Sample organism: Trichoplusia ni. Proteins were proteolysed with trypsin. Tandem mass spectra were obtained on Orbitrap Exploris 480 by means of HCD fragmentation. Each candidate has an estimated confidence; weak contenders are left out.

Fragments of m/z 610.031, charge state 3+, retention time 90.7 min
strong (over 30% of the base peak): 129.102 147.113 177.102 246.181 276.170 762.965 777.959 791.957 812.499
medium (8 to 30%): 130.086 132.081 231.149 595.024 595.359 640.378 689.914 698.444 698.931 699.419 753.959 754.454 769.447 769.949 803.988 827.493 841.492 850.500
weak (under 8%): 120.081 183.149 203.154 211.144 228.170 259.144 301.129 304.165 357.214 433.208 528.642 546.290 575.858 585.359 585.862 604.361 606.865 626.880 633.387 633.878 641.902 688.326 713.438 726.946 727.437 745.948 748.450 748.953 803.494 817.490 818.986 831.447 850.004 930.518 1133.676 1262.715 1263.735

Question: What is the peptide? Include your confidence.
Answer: (+57.02)-FVELLLQRRAAVEVK (high)

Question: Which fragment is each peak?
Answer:
m/z 120.08: imm F
m/z 129.10: y1-H2O
m/z 130.09: y1-NH3
m/z 147.11: y1
m/z 177.10: a1
m/z 228.17: y2-H2O
m/z 246.18: y2
m/z 276.17: a2
m/z 304.17: b2
m/z 357.21: y3-H2O
m/z 433.21: b3
m/z 546.29: b4
m/z 585.36: y10++
m/z 585.86: y10++ iso1
m/z 604.36: prec-NH3+++
m/z 606.87: b9++
m/z 641.90: y11++
m/z 698.44: y12++
m/z 727.44: b12++
m/z 753.96: y13-H2O++
m/z 754.45: b6-H2O
m/z 762.97: y13++
m/z 791.96: b13++
m/z 803.49: y14-H2O++
m/z 803.99: y14-NH3++
m/z 812.50: y14++
m/z 841.49: b14++

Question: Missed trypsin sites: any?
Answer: After R8 and R9; 2 in total.